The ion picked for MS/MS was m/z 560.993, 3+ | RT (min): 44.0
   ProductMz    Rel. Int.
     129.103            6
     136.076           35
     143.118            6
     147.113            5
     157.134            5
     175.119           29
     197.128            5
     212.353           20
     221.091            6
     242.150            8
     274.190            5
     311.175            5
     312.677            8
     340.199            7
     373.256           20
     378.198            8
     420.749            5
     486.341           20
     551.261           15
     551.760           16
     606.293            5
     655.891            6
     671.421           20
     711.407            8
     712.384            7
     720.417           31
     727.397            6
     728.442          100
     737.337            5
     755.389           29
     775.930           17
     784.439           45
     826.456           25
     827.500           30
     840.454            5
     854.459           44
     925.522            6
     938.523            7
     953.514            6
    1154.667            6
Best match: IQERPMVVGGQIVVR
Confidence: very high, 99%
Calculated monoisotopic mass: 1679.9505 Da
Share of listed intensity explained: 73%
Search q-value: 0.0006
From protein: Dihydrolipoyllysine-residue succinyltransferase component of 2-oxoglutarate dehydrogenase complex (sucB, Q57AX6)
Residues: 354-368
Protein's organism: Brucella abortus
Observed mass: 1679.957 Da
Interpreted peaks: 175.119 [y1] | 242.150 [b2] | 274.190 [y2] | 312.677 [b5^2+] | 373.256 [y3] | 378.198 [b6^2+] | 486.341 [y4] | 655.891 [y12^2+] | 671.421 [y6] | 711.407 [y7-17] | 720.417 [y13^2+] | 727.397 [a6] | 728.442 [y7] | 755.389 [b6] | 775.930 [y14-17^2+] | 784.439 [y14^2+] | 826.456 [a7] | 827.500 [y8] | 854.459 [b7] | 953.514 [b8] | 1154.667 [y11]

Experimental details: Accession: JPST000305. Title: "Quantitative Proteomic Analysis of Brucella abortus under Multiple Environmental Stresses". Sample species: Brucella abortus. Experimental condition: strain: 104-M; material: cells. Enzymatic digestion was performed using trypsin. The mass spectrometer used for acquisition was Q Exactive.